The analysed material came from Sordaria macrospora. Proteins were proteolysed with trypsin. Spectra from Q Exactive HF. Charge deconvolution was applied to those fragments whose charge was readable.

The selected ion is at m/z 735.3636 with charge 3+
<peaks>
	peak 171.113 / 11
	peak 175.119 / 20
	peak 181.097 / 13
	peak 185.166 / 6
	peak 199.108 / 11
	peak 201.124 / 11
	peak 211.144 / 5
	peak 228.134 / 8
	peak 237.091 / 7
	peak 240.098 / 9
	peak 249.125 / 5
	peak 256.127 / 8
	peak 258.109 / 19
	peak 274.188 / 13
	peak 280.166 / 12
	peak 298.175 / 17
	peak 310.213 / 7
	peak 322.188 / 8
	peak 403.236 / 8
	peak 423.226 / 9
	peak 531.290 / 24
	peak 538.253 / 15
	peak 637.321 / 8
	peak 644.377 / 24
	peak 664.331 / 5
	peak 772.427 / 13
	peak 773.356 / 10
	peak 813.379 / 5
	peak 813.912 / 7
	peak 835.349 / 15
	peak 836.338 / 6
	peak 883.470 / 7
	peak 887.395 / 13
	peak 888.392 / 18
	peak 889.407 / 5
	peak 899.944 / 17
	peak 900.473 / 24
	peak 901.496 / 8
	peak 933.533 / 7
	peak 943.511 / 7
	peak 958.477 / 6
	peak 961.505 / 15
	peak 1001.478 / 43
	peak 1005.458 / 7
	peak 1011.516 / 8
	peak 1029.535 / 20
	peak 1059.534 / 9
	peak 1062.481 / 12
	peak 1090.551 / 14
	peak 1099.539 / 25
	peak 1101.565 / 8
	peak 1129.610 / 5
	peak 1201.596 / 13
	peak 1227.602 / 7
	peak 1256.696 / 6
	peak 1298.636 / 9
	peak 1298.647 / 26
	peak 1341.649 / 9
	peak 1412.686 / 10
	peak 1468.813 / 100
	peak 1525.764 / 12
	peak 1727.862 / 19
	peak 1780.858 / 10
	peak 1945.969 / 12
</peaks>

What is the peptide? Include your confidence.
APTESYADIGGLEQQIQEVR, probability 99%

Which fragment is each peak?
y1 at 175.12; int. IGG at 228.13; y2 at 274.19; y3 at 403.24; y4 at 531.29; y5 at 644.38; y6 at 772.43; b8 at 835.35; y7-NH3 at 883.47; b10 at 1005.46; y8-H2O at 1011.52; y8 at 1029.54; b11 at 1062.48

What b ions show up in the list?
b8, b10 and b11.